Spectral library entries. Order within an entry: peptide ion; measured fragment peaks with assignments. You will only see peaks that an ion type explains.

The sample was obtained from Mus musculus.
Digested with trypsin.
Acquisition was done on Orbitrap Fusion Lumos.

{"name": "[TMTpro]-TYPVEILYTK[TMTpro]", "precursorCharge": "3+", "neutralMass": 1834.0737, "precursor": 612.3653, "productMz": [136.075, 169.133, 197.128, 305.214, 326.171, 406.262, 451.319, 541.330, 551.314, 552.367, 569.325, 666.377, 697.419, 715.430, 737.450, 765.445, 810.506, 828.514, 866.494, 894.487, 1007.571], "rel_int": [0.258, 0.032, 0.047, 0.125, 0.098, 0.137, 0.497, 0.048, 0.055, 0.401, 0.717, 0.214, 0.065, 0.370, 0.063, 0.357, 0.026, 0.071, 0.074, 1.000, 0.168], "label": ["Imm-Y", "internal PV-28", "internal PV", "whole tag", "internal PVE", "b1", "y1", "a2", "b2-18", "y2", "b2", "b3", "y3-18", "y3", "a4", "b4", "y4-18", "y4", "a5", "b5", "b6"]}
Probability correct: 99%

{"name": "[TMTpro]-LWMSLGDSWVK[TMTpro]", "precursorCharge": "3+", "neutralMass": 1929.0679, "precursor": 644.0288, "productMz": [159.091, 173.128, 201.123, 203.066, 246.123, 260.087, 274.118, 286.139, 305.214, 373.171, 390.303, 418.298, 451.319, 550.388, 576.382, 604.377, 707.422, 719.440, 735.417, 736.467, 794.454, 804.439, 822.449, 823.500, 907.538, 917.522, 935.532, 992.554, 995.546, 1107.580, 1166.616, 1176.601, 1194.612], "rel_int": [0.509, 0.045, 0.042, 0.025, 0.048, 0.031, 0.036, 0.031, 0.104, 0.034, 0.065, 0.378, 1.000, 0.690, 0.042, 0.372, 0.040, 0.024, 0.319, 0.103, 0.034, 0.321, 0.366, 0.039, 0.027, 0.057, 0.096, 0.069, 0.038, 0.169, 0.033, 0.159, 0.140], "label": ["Imm-W", "internal SL-28", "internal SL", "internal DS", "internal SW-28", "internal GDS", "internal SW", "internal LGD", "whole tag", "internal SLGD", "a1", "b1", "y1", "y2", "a2", "b2", "a3", "y3-17", "b3", "y3", "a4", "b4-18", "b4", "y4", "a5", "b5-18", "b5", "b6", "y6", "b7", "a8", "b8-18", "b8"]}
Probability correct: 99%

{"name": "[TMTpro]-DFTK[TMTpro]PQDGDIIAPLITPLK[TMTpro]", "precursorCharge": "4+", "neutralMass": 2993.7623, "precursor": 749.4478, "productMz": [120.081, 169.097, 183.149, 211.144, 215.139, 226.118, 282.181, 305.214, 331.232, 420.241, 425.275, 451.319, 513.193, 564.403, 567.309, 661.456, 668.356, 762.502, 946.529, 1100.658, 1325.769, 1440.797, 1594.823, 1612.843, 1697.931, 1725.925, 1910.046], "rel_int": [0.111, 0.027, 0.204, 0.183, 0.028, 0.029, 0.032, 0.139, 0.106, 0.057, 0.024, 0.561, 0.091, 0.214, 0.027, 0.441, 0.029, 0.164, 0.030, 0.516, 0.055, 0.162, 0.070, 1.000, 0.090, 0.479, 0.236], "label": ["Imm-F", "internal AP", "internal PL-28", "internal PL", "internal IT", "internal PQ", "internal IAP", "whole tag", "y3(2+)", "b1", "internal PLIT", "y1", "internal PQDGD", "y2", "b2", "y3", "b3", "y4", "b12-18(2+)", "b4", "b6", "b7", "b9-18", "b9", "a10", "b10", "b12"]}
Probability correct: 99%